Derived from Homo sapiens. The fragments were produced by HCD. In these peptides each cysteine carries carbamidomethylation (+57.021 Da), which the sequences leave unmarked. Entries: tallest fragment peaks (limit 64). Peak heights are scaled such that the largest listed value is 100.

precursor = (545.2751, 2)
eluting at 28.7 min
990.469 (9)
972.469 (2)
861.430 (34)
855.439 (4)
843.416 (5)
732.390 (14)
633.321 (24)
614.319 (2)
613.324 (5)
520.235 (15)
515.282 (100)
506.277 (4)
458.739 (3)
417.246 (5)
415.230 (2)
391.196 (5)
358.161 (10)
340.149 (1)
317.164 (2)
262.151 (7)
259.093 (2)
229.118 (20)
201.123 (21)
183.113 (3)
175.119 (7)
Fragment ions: 175.12 -> y1, 262.15 -> y2, 391.20 -> y3, 520.24 -> y4, 633.32 -> y5, 317.16 -> y5^2, 732.39 -> y6, 861.43 -> y7, 990.47 -> y8, 229.12 -> b2, 358.16 -> b3, 843.42 -> y7-H2O, 972.47 -> y8-H2O, 340.15 -> b3-H2O, 201.12 -> a2, 259.09 -> int EE
Best hit: VEEVIEESR
How sure: 0.99
Lower-ranked matches: n/a
Chemical formula: C45H76N12O19
Calculated monoisotopic mass: 1088.5350 Da
Precursor error: +0.6 ppm
Matched intensity: 58%
Protein: Caveolae-associated protein 1 (CAVIN1, Q6NZI2)
Protein positions: 209-217
Taxon: Homo sapiens
Order taken from the database: none